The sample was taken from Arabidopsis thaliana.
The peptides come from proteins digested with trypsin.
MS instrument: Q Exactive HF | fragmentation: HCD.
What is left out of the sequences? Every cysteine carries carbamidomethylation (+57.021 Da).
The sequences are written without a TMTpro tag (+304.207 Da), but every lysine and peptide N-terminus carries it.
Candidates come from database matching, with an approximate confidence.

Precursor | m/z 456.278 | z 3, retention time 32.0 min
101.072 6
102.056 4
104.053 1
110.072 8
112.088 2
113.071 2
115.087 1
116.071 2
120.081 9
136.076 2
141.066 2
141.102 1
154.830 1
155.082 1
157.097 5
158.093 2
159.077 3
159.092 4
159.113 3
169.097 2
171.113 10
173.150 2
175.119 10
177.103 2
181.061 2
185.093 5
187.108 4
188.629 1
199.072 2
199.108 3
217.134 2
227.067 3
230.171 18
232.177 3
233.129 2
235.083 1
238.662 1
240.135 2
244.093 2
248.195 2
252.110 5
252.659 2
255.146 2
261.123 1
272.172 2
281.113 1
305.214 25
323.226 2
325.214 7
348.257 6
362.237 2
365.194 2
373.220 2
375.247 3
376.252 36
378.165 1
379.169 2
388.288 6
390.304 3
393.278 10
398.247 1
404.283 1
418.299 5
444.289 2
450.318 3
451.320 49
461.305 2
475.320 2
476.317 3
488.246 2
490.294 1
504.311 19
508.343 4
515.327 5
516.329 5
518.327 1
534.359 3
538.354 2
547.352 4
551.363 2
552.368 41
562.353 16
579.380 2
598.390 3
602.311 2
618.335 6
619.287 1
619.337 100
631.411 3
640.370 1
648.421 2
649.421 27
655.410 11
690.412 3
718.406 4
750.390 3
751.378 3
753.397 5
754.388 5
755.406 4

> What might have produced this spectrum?
1. AQDVPTK - 0.99

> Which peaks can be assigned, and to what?
y1 at 451.320, y2 at 552.368, y3 at 649.421, y3(2+) at 325.214, b1 at 376.252, b2 at 504.311, b3 at 619.337, b4 at 718.406, y2-H2O at 534.359, y3-H2O at 631.411, b3-NH3 at 602.311, a1 at 348.257, a2 at 476.317, a4 at 690.412, internal-PT-CO at 171.113, internal-PT at 199.108, internal-QD at 244.093, Imm-Q at 101.072, tag ion at 305.214

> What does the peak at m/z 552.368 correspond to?
m/z 552.368, ion y2, the last 2 residues (TK), charge 1+.

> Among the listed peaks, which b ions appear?
b1, b2, b3 and b4.

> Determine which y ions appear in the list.
y1, y2 and y3.

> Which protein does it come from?
Diaminopimelate epimerase, chloroplastic (DAPF, Q9LFG2), residues 203 to 209; it is shared, with other genes numbering 2.